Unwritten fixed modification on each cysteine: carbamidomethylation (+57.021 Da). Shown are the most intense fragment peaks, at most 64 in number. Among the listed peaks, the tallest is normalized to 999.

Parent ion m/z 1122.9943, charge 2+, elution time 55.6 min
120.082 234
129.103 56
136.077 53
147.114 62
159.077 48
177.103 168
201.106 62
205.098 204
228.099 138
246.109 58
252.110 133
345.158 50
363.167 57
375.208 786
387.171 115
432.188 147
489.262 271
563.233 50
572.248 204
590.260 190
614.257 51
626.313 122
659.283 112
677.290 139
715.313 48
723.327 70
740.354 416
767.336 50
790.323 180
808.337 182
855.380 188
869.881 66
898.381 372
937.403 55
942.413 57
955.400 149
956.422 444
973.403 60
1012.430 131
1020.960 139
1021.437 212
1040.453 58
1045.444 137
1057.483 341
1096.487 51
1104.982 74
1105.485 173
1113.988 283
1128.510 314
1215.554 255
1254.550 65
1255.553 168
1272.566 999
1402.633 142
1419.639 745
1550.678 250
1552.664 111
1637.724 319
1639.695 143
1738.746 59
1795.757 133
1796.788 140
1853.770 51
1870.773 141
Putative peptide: GFGTSGTSMFGSATTDNHNPMK (very high, 99%)
Modifications: none
Molecular formula: C93H141N27O34S2
Theoretical neutral mass: 2243.9576 Da
Precursor mass error: +7.3 ppm
Explained intensity: 80%
Cleavages seen: 17 of 21
Order taken from the database: G1-F2, G3-T4, H18-N19, P20-M21
Assignments: [(1272.566, "y12"), (375.208, "y3"), (1419.639, "y13"), (956.422, "y8"), (740.354, "y6"), (898.381, "y17^2+"), (1057.483, "y9"), (1637.724, "y15"), (1128.510, "y10"), (1113.988, "p-H2O^2+"), (1215.554, "y11"), (1550.678, "y14"), (120.082, "Imm-F"), (205.098, "b2"), (590.260, "b7-H2O"), (855.380, "y7"), (808.337, "b9-H2O"), (1255.553, "y12-NH3"), (177.103, "a2"), (955.400, "b10-H2O"), (432.188, "b5-H2O"), (1402.633, "y13-NH3"), (1870.773, "b19"), (677.290, "b8-H2O"), (1020.960, "y20^2+"), (228.099, "internal-GTS-H2O"), (1795.757, "y17"), (252.110, "internal-NH"), (1012.430, "b11-H2O"), (626.313, "y5"), (723.327, "y6-NH3"), (869.881, "y16^2+"), (1254.550, "y12-H2O"), (147.114, "y1"), (973.403, "b10"), (1738.746, "y16"), (246.109, "internal-GTS"), (1040.453, "y9-NH3"), (363.167, "b4"), (129.103, "y1-H2O"), (1853.770, "b19-NH3"), (767.336, "y14-NH3^2+"), (345.158, "b4-H2O"), (159.077, "internal-GT")]

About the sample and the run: Sample species: Homo sapiens. Fragment ions were generated by HCD.